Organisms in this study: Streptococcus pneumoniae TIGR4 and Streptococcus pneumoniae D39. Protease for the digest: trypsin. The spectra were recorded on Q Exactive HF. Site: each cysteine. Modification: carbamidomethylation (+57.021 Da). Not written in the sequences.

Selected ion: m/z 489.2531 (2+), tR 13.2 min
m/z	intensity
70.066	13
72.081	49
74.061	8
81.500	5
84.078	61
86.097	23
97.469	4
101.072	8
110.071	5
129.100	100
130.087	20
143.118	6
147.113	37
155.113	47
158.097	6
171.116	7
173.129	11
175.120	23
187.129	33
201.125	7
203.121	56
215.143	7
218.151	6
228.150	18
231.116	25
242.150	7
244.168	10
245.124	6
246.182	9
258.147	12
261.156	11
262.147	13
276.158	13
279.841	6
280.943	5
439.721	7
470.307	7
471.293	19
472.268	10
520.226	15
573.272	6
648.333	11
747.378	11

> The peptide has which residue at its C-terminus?
K, lysine.

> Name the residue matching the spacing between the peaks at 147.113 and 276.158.
Measured gap 129.045 versus residue mass 129.043: a match to glutamate (E).

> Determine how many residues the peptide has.
It contains 8 residues.

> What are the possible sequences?
VMVKDEEK
How sure: 0.98

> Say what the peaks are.
72.081,imm. V
130.087,y(1)-17
147.113,y(1)
203.121,a(2)
231.116,b(2)
258.147,y(2)-18
276.158,y(2)
439.721,y(7)^2
520.226,y(4)
747.378,y(6)

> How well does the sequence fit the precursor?
We calculate m/z 489.2522, so the error is +1.8 ppm.

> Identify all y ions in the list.
y1, y2, y4, y6 and y7.

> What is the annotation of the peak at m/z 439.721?
The peak at m/z 439.721 is assigned to y(7)^2, which represents the last 7 residues (MVKDEEK), charge 2+.

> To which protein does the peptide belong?
PTS system sucrose-specific EIIBCA component (SPD_1532, A0A0H2ZRJ4, Streptococcus pneumoniae), residues 32 to 39.